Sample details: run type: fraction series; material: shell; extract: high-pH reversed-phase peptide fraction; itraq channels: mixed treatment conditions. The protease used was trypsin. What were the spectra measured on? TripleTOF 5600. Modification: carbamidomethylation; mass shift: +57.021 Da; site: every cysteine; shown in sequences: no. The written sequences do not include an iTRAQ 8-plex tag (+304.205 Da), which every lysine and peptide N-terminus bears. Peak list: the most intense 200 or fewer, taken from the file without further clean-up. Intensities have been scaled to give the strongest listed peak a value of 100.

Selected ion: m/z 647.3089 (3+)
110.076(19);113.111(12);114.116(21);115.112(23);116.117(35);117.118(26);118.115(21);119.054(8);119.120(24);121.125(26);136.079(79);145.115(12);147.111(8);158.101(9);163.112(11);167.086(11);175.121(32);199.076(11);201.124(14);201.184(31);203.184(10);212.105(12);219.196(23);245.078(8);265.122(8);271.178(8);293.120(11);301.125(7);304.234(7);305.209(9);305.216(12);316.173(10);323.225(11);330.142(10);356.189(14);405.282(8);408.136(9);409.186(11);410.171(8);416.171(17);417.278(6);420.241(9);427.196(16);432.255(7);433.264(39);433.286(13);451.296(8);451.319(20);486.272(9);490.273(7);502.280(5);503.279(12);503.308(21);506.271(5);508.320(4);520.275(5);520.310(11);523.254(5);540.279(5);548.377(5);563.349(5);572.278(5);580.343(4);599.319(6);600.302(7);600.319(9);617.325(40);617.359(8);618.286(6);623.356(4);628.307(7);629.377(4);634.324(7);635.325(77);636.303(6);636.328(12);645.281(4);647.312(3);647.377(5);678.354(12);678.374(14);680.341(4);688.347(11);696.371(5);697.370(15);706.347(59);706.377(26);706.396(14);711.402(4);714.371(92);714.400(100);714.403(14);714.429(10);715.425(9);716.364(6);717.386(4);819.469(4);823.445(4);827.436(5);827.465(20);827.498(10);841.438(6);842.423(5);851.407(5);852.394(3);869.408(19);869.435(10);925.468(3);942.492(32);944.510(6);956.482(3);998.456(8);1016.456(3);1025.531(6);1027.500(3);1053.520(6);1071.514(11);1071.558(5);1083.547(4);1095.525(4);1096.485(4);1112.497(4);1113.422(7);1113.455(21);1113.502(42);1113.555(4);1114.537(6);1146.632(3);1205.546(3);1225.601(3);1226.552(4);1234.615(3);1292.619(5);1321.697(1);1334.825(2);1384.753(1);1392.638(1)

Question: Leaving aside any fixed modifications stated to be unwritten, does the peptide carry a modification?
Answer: No modification to report.

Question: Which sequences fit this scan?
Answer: QSDAYEDLPNSQIR (confident)

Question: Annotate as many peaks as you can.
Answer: y6 at 714.400; imm Y at 136.079; b3 at 635.325; b7 at 1113.502; y5 at 617.325; b1 at 433.264; reporter ion at 116.117; y1 at 175.121; y8 at 942.492; b4 at 706.377; reporter ion at 117.118; reporter ion at 119.120; reporter ion at 115.112; reporter ion at 118.115; reporter ion at 114.116; y7 at 827.465; int(PNSQ) at 427.196; y6-17 at 697.370; a4 at 678.374; b3+i at 636.328; b2-17 at 503.279; reporter ion at 113.111; int(PN) at 212.105; b4-18 at 688.347; b2 at 520.310; b5 at 869.435; int(NSQ) at 330.142; y4-17 at 486.272; int(ED) at 245.078; y2-17 at 271.178; b6 at 998.456; a1 at 405.282; y5-17 at 600.302; y9-18 at 1053.520; a5 at 841.438; y5-18 at 599.319; y9 at 1071.558; y6-18 at 696.371; int(PNSQI) at 540.279; b5-18 at 851.407; b7-17 at 1096.485; y10 at 1234.615; y8-17 at 925.468; b5-17 at 852.394

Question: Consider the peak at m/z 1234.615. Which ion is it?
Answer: m/z: 1234.615 | Ion: y10 | Description: the last 10 residues (YEDLPNSQIR), charge 1+